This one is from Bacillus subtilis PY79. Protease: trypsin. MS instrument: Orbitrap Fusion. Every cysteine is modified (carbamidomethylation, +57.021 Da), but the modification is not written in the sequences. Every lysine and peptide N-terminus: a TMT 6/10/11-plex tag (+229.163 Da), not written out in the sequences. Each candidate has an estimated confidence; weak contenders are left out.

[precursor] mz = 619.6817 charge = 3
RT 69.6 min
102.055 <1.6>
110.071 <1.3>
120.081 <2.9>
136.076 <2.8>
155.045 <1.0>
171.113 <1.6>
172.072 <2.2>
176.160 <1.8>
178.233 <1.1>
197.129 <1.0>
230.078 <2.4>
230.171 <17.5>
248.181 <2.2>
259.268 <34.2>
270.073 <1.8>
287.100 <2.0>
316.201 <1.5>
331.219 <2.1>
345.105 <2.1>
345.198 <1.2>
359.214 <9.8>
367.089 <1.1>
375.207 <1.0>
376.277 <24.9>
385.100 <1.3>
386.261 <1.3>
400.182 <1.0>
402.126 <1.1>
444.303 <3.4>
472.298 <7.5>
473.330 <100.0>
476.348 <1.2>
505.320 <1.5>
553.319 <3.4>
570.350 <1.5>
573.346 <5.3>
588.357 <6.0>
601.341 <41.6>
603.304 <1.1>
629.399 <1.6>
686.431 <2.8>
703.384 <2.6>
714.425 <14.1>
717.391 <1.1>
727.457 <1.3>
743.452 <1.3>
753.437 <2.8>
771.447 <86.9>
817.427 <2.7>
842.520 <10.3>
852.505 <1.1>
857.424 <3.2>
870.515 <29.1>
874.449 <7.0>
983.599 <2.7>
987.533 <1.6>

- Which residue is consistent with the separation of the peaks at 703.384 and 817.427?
  With a residue mass of 114.043, asparagine (N) matches the gap of 114.043.

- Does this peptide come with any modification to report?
  No reportable modification.

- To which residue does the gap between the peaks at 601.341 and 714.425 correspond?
  The gap is 113.084, which matches leucine or isoleucine (L/I), residue mass 113.084.

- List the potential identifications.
  EIEIGVLGNDDPK
Certainty: 99%

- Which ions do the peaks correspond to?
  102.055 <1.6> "imm(E)"
110.071 <1.3> "?"
120.081 <2.9> "?"
136.076 <2.8> "?"
155.045 <1.0> "?"
171.113 <1.6> "IG internal"
172.072 <2.2> "GN internal"
176.160 <1.8> "?"
178.233 <1.1> "?"
197.129 <1.0> "?"
230.078 <2.4> "ND internal"
230.171 <17.5> "whole tag"
248.181 <2.2> "?"
259.268 <34.2> "?"
270.073 <1.8> "?"
287.100 <2.0> "GND internal"
316.201 <1.5> "?"
331.219 <2.1> "a1"
345.105 <2.1> "NDD internal"
345.198 <1.2> "?"
359.214 <9.8> "b1"
367.089 <1.1> "?"
375.207 <1.0> "?"
376.277 <24.9> "y1"
385.100 <1.3> "?"
386.261 <1.3> "?"
400.182 <1.0> "LGND internal"
402.126 <1.1> "GNDD internal"
444.303 <3.4> "a2"
472.298 <7.5> "b2"
473.330 <100.0> "y2"
476.348 <1.2> "?"
505.320 <1.5> "?"
553.319 <3.4> "?"
570.350 <1.5> "y3-H2O"
573.346 <5.3> "a3"
588.357 <6.0> "y3"
601.341 <41.6> "b3"
603.304 <1.1> "?"
629.399 <1.6> "?"
686.431 <2.8> "a4"
703.384 <2.6> "y4"
714.425 <14.1> "b4"
717.391 <1.1> "?"
727.457 <1.3> "?"
743.452 <1.3> "a5"
753.437 <2.8> "b5-H2O"
771.447 <86.9> "b5"
817.427 <2.7> "y5"
842.520 <10.3> "a6"
852.505 <1.1> "b6-H2O"
857.424 <3.2> "y6-NH3"
870.515 <29.1> "b6"
874.449 <7.0> "y6"
983.599 <2.7> "b7"
987.533 <1.6> "y7"

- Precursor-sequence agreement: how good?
  Theoretical m/z = 619.6838, thus error = -3.5 ppm.